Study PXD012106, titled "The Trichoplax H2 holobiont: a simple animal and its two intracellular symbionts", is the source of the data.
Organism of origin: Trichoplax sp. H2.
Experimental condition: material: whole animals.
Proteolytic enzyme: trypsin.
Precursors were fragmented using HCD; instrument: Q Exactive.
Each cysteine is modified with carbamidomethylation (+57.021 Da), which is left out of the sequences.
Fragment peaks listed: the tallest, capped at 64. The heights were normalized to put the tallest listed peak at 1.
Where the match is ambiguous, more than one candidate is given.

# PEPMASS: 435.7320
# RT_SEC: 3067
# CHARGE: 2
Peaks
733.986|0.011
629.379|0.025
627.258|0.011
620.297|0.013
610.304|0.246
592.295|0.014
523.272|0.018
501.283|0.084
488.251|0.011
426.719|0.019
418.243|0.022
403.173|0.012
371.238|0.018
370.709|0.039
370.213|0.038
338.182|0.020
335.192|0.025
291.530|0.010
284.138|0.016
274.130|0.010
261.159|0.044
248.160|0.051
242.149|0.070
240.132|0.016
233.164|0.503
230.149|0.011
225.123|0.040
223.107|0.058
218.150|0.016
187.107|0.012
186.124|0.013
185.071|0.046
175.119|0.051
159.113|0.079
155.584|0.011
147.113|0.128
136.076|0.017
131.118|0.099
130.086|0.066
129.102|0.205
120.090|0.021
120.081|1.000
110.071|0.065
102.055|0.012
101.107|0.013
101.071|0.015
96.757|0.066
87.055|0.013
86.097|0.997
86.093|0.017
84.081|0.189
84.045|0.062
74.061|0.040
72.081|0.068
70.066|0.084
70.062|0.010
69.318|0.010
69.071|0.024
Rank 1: FLSSTSTK (high)
Modifications: none | Elemental formula: C38H63N9O14 | Theoretical neutral mass: 869.4494 Da | Error: -0.0 ppm | Cleavages seen: 5 of 7 | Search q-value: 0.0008 | From protein: Aminopeptidase (TRIADDRAFT_63983, B3S0G8)
Peaks accounted for: 120.081 (F immonium) | 86.097 (L/I immonium) | 233.164 (a2) | 610.304 (y6) | 129.102 (y1-H2O) | 84.081 (K-NH3 immonium) | 147.113 (y1) | 130.086 (y1-NH3) | 248.160 (y2) | 261.159 (b2) | 74.061 (T immonium) | 335.192 (y3) | 523.272 (y5) | 592.295 (y6-H2O) | 101.107 (K immonium) | 230.149 (y2-H2O)